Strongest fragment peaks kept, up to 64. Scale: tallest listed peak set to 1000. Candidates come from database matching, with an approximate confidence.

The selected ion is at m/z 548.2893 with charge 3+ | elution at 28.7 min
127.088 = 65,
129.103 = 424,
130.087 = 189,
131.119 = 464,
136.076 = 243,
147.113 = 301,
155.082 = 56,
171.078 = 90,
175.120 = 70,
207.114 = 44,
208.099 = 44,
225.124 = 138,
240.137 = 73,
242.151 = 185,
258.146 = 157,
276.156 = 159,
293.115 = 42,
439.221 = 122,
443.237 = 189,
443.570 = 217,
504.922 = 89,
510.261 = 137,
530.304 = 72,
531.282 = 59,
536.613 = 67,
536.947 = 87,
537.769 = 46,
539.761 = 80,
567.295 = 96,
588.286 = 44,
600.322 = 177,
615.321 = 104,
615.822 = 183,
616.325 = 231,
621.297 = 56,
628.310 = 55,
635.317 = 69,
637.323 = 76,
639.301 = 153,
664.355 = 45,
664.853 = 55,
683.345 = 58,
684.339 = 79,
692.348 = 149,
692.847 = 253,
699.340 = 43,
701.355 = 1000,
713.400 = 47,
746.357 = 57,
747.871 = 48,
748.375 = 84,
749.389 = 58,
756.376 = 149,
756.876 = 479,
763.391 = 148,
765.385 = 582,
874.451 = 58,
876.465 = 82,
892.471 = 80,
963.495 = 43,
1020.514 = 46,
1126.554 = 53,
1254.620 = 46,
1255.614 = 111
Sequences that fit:
  LQSDRLYKEAYEK | 99%
Bonds covered: 10 of 12
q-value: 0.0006
Order not shown by the fragments: S3-D4, R5-L6
Ions assigned:
m/z 129.103: y(1)-H2O
m/z 130.087: y(1)-NH3
m/z 136.076: Imm-Y
m/z 147.113: y(1)
m/z 225.124: b(2)-NH3
m/z 242.151: b(2)
m/z 258.146: y(2)-H2O
m/z 276.156: y(2)
m/z 293.115: internal YE
m/z 439.221: y(3)
m/z 510.261: y(4)
m/z 567.295: b(9)^2+
m/z 600.322: y(9)^2+
m/z 621.297: y(5)-H2O
m/z 639.301: y(5)
m/z 692.348: y(11)-H2O^2+
m/z 692.847: y(11)-NH3^2+
m/z 701.355: y(11)^2+
m/z 713.400: b(6)
m/z 749.389: y(6)-H2O
m/z 756.376: y(12)-H2O^2+
m/z 756.876: y(12)-NH3^2+
m/z 765.385: y(12)^2+
m/z 876.465: b(7)

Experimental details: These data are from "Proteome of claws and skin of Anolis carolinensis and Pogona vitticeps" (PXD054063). The study's record names Anolis carolinensis and Pogona vitticeps. Enzyme: trypsin. Which instrument and fragmentation? Orbitrap Exploris 480 and HCD.